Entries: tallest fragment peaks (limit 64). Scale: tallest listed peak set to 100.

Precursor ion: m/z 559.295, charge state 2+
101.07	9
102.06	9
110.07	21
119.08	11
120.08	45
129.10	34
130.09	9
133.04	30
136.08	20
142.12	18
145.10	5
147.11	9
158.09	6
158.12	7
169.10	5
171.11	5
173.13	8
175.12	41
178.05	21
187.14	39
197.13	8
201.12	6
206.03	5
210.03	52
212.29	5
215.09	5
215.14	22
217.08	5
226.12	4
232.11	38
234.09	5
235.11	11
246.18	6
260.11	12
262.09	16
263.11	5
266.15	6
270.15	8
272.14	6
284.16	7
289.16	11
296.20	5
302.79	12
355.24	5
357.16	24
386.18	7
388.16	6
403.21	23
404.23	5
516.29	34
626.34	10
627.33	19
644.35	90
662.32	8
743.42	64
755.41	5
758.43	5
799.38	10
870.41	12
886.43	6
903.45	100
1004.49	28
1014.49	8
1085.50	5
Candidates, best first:
1. ITC[+57.0215]VQLNNR: high, 99%
Elemental formula: C45H80N16O15S; Calculated mass: 1116.5710 Da; Matched intensity: 59%; Backbone bonds with an ion: 8 of 8; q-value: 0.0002
Annotated peaks:
- 101.07: imm(Q)
- 133.04: imm(C(cam))
- 158.09: y1-NH3
- 175.12: y1
- 187.14: a2
- 197.13: b2-H2O
- 215.14: b2
- 232.11: int C[+57.0215]V-CO
- 234.09: int TC[+57.0215]-CO
- 260.11: int C[+57.0215]V
- 262.09: int TC[+57.0215]
- 272.14: y2-NH3
- 289.16: y2
- 357.16: b3-H2O
- 386.18: y3-NH3
- 388.16: int C[+57.0215]VQ
- 403.21: y3
- 516.29: y4
- 627.33: y5-NH3
- 644.35: y5
- 743.42: y6
- 886.43: y7-NH3
- 903.45: y7
- 1004.49: y8

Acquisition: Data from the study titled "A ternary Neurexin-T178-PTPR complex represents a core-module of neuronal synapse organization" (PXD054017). Species listed for the study: Mus musculus and Rattus norvegicus. Protease used: trypsin. Precursor fragmentation: HCD.